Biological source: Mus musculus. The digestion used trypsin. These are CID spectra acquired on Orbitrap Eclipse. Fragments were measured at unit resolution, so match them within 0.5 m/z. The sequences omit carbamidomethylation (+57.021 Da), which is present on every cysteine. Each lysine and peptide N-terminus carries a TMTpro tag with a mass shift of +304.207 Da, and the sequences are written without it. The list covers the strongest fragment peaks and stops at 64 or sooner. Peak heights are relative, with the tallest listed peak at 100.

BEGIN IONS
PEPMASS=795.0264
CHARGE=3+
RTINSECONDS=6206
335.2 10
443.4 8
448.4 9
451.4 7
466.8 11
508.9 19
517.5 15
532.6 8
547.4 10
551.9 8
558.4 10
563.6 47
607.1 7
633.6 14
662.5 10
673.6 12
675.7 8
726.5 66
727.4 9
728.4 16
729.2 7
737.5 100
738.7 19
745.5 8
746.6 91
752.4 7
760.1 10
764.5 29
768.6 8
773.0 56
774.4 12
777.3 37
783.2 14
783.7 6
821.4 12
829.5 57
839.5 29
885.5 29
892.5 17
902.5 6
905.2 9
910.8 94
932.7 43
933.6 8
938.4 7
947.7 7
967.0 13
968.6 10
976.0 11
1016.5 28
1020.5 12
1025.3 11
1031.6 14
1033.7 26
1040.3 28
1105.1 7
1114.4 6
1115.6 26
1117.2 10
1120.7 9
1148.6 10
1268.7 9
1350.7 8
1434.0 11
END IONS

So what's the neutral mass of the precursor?
2382.057 Da, found by subtracting 1.00728 from the m/z and multiplying the difference by 3.

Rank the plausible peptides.
NLTLWTSDQQDDDGGEGNN (confidence 99%)

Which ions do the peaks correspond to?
{"547.4": "y6", "662.5": "y7", "777.3": "y8", "892.5": "y9", "1020.5": "y10", "1148.6": "y11", "1350.7": "y13", "532.6": "b2", "633.6": "b3", "932.7": "b5", "1033.7": "b6", "517.5": "b6^2", "1120.7": "b7", "947.7": "b14^2", "976.0": "b15^2", "673.6": "b9-H2O^2", "737.5": "b10-H2O^2", "938.4": "b14-H2O^2", "1031.6": "b16-H2O^2", "1117.2": "b18-H2O^2", "746.6": "b4 or b10^2", "933.6": "b5 13C"}

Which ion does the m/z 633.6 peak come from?
Identity of m/z 633.6: b3 - the first 3 residues (NLT), charge 1+.